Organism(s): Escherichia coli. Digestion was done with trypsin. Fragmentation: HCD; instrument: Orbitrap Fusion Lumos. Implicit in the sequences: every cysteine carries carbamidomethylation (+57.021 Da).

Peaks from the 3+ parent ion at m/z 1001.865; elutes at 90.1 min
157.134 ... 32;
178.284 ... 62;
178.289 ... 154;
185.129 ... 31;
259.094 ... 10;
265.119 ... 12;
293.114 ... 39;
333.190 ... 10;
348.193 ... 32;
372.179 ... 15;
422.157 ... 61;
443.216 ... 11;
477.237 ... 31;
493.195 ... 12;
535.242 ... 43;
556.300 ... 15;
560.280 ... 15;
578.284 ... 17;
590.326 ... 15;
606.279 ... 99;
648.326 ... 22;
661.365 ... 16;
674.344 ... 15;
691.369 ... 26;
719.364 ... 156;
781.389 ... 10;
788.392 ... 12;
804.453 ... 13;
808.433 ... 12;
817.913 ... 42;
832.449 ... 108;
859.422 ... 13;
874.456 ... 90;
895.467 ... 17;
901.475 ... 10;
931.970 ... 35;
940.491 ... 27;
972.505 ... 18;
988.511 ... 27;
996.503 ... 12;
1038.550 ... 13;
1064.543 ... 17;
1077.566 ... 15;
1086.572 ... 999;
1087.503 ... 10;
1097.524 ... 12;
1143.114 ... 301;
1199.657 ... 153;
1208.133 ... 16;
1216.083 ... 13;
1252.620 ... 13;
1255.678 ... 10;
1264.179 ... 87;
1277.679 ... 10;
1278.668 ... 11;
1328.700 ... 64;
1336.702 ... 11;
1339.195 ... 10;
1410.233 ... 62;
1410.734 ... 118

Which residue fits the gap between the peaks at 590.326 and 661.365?
A gap of 71.039 fits alanine (A), residue mass 71.037.

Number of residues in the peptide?
27 residues in total.

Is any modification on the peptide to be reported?
No reportable modification.

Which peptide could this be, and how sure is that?
AIYEEIIPVLDLPRDELESFASAVTGR
Confidence: 99%

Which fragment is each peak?
157.134 -> a2+; 185.129 -> b2+; 259.094 -> internal EE; 265.119 -> internal YE-CO; 293.114 -> internal YE; 333.190 -> y3+; 348.193 -> b3+; 372.179 -> internal EEI; 422.157 -> internal YEE; 477.237 -> b4+; 535.242 -> internal IYEE; 578.284 -> a5+; 590.326 -> y6+; 606.279 -> b5+; 661.365 -> y7+; 691.369 -> a6+; 719.364 -> b6+; 804.453 -> a7+; 808.433 -> y8+; 817.913 -> y15++; 832.449 -> b7+; 874.456 -> y16++; 895.467 -> y9+; 931.970 -> y17++; 940.491 -> y25+++; 988.511 -> y18++; 1077.566 -> y20-H2O++; 1086.572 -> y20++; 1143.114 -> y21++; 1199.657 -> y22++; 1264.179 -> y23++; 1328.700 -> y24++; 1410.233 -> y25++; 1410.734 -> y25++ 13C